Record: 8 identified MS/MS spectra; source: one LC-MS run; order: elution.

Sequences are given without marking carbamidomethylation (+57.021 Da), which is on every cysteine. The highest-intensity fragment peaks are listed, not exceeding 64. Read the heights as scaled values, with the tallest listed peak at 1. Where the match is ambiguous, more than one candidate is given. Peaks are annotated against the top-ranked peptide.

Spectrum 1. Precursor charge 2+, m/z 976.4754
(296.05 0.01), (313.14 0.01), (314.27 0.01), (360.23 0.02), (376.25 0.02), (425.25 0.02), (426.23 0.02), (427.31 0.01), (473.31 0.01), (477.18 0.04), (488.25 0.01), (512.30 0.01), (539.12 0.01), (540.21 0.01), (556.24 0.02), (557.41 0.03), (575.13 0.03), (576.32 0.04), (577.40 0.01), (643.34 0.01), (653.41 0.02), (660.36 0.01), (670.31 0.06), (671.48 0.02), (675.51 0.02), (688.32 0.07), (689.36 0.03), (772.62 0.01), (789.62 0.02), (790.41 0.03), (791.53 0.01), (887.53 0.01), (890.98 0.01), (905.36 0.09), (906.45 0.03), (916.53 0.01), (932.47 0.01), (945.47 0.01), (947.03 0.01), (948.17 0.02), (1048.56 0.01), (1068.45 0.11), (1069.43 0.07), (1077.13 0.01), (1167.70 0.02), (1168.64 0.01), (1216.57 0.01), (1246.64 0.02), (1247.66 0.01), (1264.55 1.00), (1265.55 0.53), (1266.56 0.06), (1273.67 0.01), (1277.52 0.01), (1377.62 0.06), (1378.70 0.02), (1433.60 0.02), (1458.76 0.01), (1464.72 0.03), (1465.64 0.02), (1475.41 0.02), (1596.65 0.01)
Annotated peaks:
- 477.18: y5
- 576.32: y6 +V
- 790.41: y8 +DV
- 905.36: y9 +D
- 1068.45: y10 +Y
- 1264.55: y12 +PV
- 1377.62: y13 +L
- 1464.72: y14 +S
- 575.13: b5
- 688.32: b6 +L
- 1246.64: y12-H2O
- 557.41: b5-H2O
- 670.31: b6-H2O
- 577.40: y6 13C
- 671.48: b6-H2O 13C
- 791.53: y8 13C
- 906.45: y9 13C
- 1069.43: y10 13C
- 1265.55: y12 13C
- 1378.70: y13 13C
- 1465.64: y14 13C
Best candidate: LMDQSLPVYDDVVTGSGR
Conf.: 0.99
Mass error: +0.3 ppm
From protein: Cytochrome-c oxidase (TCDM_01197, V5BA06)
Order not shown by the fragments: L1-Q4, P7-V8, D11-V12, T14-R18

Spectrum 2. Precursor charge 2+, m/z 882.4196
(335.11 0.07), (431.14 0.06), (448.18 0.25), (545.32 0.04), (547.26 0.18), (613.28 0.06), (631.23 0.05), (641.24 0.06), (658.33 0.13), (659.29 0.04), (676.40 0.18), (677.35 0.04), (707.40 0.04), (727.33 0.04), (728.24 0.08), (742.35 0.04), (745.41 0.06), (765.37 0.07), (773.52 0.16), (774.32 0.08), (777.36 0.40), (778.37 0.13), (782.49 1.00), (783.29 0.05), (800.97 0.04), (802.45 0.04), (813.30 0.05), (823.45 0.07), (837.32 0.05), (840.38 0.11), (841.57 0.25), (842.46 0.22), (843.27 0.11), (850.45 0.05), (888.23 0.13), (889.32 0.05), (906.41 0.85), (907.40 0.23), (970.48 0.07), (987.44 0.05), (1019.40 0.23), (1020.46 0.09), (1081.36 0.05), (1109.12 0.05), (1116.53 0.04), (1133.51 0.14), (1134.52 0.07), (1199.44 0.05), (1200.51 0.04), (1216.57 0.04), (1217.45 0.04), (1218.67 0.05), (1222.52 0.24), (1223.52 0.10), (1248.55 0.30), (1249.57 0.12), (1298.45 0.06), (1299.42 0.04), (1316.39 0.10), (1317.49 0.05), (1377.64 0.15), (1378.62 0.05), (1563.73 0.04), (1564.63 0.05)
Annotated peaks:
- 335.11: y2 +CR
- 448.18: y3 +L
- 547.26: y4 +V
- 676.40: y5 +E
- 777.36: y6 +T
- 906.41: y7 +E
- 1019.40: y8 +I
- 1133.51: y9 +N
- 1248.55: y10 +D
- 1377.64: y11 +E
- 1563.73: y12 +W
- 782.49: y12(2+)
- 631.23: b5
- 745.41: b6 +N
- 987.44: b8 +IE
- 1217.45: b10 +TE
- 431.14: y3-NH3
- 658.33: y5-H2O
- 1116.53: y9-NH3
- 773.52: y12-H2O(2+)
- 613.28: b5-H2O
- 727.33: b6-H2O
- 728.24: b6-NH3
- 840.38: b7-H2O
- 970.48: b8-NH3
- 1199.44: b10-H2O
- 1298.45: b11-H2O
- 677.35: y5 13C
- 778.37: y6 13C
- 907.40: y7 13C
- 1020.46: y8 13C
- 1134.52: y9 13C
- 1249.57: y10 13C
- 1299.42: b11-H2O 13C
- 1378.62: y11 13C
- 1564.63: y12 13C
Best candidate: TVWEDNIETEVLCR
Conf.: 0.99
Mass error: +2.9 ppm
From protein: Uncharacterized protein (TCDM_05968, V5AXN2)
Order not shown by the fragments: T1-V2, C13-R14

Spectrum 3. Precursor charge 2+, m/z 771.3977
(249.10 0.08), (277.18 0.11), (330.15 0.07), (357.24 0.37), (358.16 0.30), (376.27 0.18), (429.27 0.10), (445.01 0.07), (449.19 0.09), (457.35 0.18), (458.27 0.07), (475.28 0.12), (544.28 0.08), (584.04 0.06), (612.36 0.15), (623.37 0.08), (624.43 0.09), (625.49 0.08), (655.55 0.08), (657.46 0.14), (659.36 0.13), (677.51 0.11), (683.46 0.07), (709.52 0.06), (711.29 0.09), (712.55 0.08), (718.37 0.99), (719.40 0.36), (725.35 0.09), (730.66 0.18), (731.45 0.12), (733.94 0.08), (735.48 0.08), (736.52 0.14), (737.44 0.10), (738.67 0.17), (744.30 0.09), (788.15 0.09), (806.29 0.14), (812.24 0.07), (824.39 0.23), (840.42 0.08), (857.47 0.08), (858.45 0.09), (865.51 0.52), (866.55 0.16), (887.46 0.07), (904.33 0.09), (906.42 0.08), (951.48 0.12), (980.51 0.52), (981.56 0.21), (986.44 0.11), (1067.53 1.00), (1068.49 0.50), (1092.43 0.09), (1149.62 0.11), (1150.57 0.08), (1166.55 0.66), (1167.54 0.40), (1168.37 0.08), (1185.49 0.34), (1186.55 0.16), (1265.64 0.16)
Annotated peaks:
- 357.24: y3 +PIK
- 718.37: y6 +PTY
- 865.51: y7 +F
- 980.51: y8 +D
- 1067.53: y9 +S
- 1166.55: y10 +V
- 584.04: y10(2+)
- 1265.64: y11 +V
- 277.18: b2 +EF
- 376.27: b3 +V
- 475.28: b4 +V
- 824.39: b7 +SDF
- 1185.49: b10 +PTY
- 1149.62: y10-NH3
- 457.35: b4-H2O
- 544.28: b5-H2O
- 659.36: b6-H2O
- 806.29: b7-H2O
- 249.10: a2
- 719.40: y6 13C
- 866.55: y7 13C
- 981.56: y8 13C
- 1068.49: y9 13C
- 1150.57: y10-NH3 13C
- 1167.54: y10 13C
- 1186.55: b10 13C
Best candidate: EFVVSDFPTYPIK
Conf.: 0.99
Mass error: -0.3 ppm
From protein: Heat shock protein (TCDM_05266, V5DFF3)
Order not shown by the fragments: E1-F2, P8-Y10, P11-K13

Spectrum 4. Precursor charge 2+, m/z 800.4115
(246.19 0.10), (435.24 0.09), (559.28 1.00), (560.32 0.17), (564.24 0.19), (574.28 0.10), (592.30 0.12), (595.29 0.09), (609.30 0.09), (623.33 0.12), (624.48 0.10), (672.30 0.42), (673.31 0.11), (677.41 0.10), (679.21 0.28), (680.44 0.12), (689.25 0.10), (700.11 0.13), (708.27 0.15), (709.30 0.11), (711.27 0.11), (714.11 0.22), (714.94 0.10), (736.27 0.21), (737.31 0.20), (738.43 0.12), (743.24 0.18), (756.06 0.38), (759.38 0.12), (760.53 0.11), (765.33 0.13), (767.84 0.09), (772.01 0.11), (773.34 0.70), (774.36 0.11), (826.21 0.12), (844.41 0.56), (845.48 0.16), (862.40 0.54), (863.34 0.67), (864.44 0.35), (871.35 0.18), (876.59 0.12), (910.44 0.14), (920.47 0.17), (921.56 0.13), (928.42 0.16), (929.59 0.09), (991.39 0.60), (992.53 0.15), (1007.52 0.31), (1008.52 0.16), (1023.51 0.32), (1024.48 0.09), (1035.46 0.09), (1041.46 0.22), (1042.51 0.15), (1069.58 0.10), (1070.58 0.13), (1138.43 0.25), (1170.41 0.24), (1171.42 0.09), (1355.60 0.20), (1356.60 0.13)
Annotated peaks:
- 246.19: y2 +AR
- 559.28: y5 +PTD
- 672.30: y6 +L
- 773.34: y7 +T
- 844.41: y8 +A
- 991.39: y9 +F
- 677.41: y12(2+) +SQF
- 609.30: b5
- 756.06: b6 +F
- 928.42: b8 +AT
- 1041.46: b9 +L
- 592.30: b5-NH3
- 910.44: b8-H2O
- 1023.51: b9-H2O
- 1138.43: y10 or b10
- 560.32: y5 13C
- 673.31: y6 13C
- 774.36: y7 13C
- 845.48: y8 13C
- 929.59: b8 13C
- 992.53: y9 13C
- 1042.51: b9 13C
Best candidate: FVSQFFATLPTDAR
Conf.: 0.99
Mass error: -0.5 ppm
From protein: CCAAT-binding factor domain-containing protein (TCDM_04510, V5DHD7)
Order not shown by the fragments: F1-V2, S3-F5, P10-D12, A13-R14

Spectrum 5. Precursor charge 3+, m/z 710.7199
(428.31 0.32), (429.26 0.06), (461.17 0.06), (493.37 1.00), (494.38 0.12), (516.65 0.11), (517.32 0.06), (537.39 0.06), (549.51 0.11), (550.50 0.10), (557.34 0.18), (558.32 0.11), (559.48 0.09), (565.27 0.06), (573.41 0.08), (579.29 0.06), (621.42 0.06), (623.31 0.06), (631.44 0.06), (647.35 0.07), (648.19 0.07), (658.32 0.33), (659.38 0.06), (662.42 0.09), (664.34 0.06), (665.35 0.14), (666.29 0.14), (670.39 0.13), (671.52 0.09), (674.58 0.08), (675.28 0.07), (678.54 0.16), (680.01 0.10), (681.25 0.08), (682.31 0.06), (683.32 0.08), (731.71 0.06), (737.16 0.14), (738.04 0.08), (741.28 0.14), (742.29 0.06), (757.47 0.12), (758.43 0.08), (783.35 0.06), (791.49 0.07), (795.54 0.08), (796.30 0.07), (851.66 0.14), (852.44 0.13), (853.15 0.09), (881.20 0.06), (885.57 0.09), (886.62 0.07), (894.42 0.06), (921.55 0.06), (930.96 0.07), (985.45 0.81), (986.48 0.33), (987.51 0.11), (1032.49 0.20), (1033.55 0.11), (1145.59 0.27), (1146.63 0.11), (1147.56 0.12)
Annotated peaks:
- 428.31: y4
- 557.34: y5 +E
- 670.39: y6 +L
- 741.28: y7 +A
- 985.45: y9 +PM[Oxidation]
- 493.37: y9(2+)
- 623.31: y11(2+) +FL
- 737.16: y13(2+) +VQ
- 894.42: y16(2+) +MAI
- 658.32: b6
- 757.47: b7 +V
- 1032.49: b9 +QF
- 516.65: b9(2+)
- 1145.59: b10 +L
- 573.41: b10(2+)
- 885.57: b8 or y16-H2O(2+)
- 429.26: y4 13C
- 659.38: b6 13C
- 742.29: y7 13C
- 758.43: b7 13C
- 986.48: y9 13C
- 1033.55: b9 13C
- 1146.63: b10 13C
Best candidate: DKVMAIVQFLPM[Oxidation]ALEGPVR
Conf.: 0.99
Mass error: +0.1 ppm
From protein: Gim5A protein (TCDM_00118, V5BTC6)
Order not shown by the fragments: D1-V3, M4-I6, P11-M12, G16-R19

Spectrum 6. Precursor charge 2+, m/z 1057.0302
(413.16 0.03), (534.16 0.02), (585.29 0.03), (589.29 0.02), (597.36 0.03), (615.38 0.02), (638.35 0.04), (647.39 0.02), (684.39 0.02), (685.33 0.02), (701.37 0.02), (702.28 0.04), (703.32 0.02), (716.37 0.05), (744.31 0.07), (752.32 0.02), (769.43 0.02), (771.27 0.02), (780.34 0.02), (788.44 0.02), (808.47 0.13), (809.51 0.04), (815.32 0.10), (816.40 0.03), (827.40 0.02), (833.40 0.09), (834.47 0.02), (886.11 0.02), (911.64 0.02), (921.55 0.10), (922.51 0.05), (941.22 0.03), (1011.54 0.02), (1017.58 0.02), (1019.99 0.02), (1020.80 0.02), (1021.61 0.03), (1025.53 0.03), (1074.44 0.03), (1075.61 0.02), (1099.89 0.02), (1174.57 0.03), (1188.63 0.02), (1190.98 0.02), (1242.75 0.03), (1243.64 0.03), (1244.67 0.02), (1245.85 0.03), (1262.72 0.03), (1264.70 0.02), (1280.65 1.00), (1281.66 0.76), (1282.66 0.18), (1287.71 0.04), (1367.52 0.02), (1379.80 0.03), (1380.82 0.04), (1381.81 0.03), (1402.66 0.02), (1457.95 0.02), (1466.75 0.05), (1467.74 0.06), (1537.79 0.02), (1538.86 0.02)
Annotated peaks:
- 638.35: y5
- 808.47: y7 +GL
- 921.55: y8 +I
- 1280.65: y11 +PYV
- 1379.80: y12 +V
- 1466.75: y13 +S
- 647.39: b6
- 833.40: b8 +SV
- 1262.72: y11-H2O
- 716.37: b7-H2O
- 815.32: b8-H2O
- 1174.57: b11-H2O
- 1287.71: b12-H2O
- 809.51: y7 13C
- 834.47: b8 13C
- 922.51: y8 13C
- 1281.66: y11 13C
Best candidate: IMSDEASVPYVIGLFTNEK
Conf.: 0.90
Mass error: +0.4 ppm
From protein: Calpain cysteine peptidase (TCDM_09422, V5BA05)
Order not shown by the fragments: I1-A6, P9-V11, G13-L14, F15-K19

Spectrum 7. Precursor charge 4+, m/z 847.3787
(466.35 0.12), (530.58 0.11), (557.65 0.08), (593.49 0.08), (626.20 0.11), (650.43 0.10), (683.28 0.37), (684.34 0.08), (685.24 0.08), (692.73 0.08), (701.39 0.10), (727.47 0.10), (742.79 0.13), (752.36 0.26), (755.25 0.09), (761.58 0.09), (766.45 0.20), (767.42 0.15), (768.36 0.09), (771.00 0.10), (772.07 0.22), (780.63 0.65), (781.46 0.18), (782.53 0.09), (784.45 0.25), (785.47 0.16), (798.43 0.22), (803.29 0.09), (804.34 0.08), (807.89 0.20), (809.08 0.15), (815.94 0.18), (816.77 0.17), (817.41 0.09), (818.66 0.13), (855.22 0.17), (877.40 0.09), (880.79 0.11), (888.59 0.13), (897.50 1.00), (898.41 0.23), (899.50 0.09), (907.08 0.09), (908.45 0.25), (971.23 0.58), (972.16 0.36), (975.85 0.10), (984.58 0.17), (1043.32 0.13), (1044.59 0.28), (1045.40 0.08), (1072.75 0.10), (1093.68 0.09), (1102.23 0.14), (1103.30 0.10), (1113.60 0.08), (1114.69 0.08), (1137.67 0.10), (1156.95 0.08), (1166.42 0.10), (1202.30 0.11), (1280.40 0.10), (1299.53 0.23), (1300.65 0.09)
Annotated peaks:
- 466.35: y4
- 626.20: y5 +C
- 683.28: y6 +G
- 780.63: y14(2+)
- 897.50: y16(2+) +SF
- 971.23: y17(2+) +F
- 1044.59: y18(2+) +F
- 1102.23: y19(2+) +D
- 1137.67: y20(2+) +A
- 1202.30: y21(2+) +E
- 784.45: b8
- 1113.60: b11 +AEE
- 1299.53: b13 +AD
- 766.45: b8-H2O
- 984.58: b10 or b19-H2O(2+)
- 684.34: y6 13C
- 1300.65: b13 13C
Best candidate: AAITADQIAEEADFFSFGTNDLTQM[Oxidation]GCGFSR
Conf.: 0.90
Mass error: -0.3 ppm
Order not shown by the fragments: A1-I8, A9-E10, S16-F17, G18-M25, G28-R31

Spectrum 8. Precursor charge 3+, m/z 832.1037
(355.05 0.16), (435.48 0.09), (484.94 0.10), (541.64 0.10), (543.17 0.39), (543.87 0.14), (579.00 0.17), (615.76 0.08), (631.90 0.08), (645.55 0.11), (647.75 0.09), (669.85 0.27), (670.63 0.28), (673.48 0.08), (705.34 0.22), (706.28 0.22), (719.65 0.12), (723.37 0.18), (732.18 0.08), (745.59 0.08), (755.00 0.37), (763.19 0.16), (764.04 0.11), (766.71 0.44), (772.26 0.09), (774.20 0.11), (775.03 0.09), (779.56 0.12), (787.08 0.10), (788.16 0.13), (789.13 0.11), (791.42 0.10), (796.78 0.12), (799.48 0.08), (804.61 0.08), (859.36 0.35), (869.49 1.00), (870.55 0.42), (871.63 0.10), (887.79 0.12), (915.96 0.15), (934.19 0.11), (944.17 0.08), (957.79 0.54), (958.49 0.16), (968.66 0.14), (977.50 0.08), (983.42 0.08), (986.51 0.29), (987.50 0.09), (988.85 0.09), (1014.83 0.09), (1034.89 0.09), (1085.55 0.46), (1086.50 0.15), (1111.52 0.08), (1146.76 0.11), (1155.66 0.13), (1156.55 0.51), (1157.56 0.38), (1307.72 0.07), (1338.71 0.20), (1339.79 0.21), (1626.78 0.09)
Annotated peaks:
- 673.48: y6
- 869.49: y8 +PV
- 435.48: y8(2+)
- 968.66: y9 +V
- 1338.71: y12 +PSW
- 669.85: y12(2+)
- 705.34: y13(2+) +A
- 755.00: y14(2+) +V
- 772.26: b6
- 986.51: b8 +TL
- 1085.55: b9 +V
- 1156.55: b10 +A
- 579.00: b10(2+)
- 804.61: b14-H2O(2+)
- 958.49: a8
- 484.94: y9(2+) or b8-H2O(2+)
- 543.17: b9(2+) or b4-NH3
- 870.55: y8 13C
- 987.50: b8 13C
- 1086.50: b9 13C
- 1157.56: b10 13C
Best candidate: [Gln->pyro-Glu]-QYERDPTLVAPSWVPVLENLGK
Conf.: 0.90
Mass error: -0.4 ppm
From protein: 2-oxoglutarate dehydrogenase subunit (TCDM_07647, V5BIL1)
Order not shown by the fragments: Q1-P6, T7-L8, P11-W13, P15-V16, L17-K22

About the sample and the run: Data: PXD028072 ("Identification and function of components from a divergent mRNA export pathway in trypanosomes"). Species: Trypanosoma cruzi Dm28c. Conditions of this sample: strain: Dm28c; genotype: wild type. Digestion of the proteins employed trypsin. Run on LTQ Orbitrap XL ETD. Fragments were measured at unit resolution, so match them within 0.5 m/z.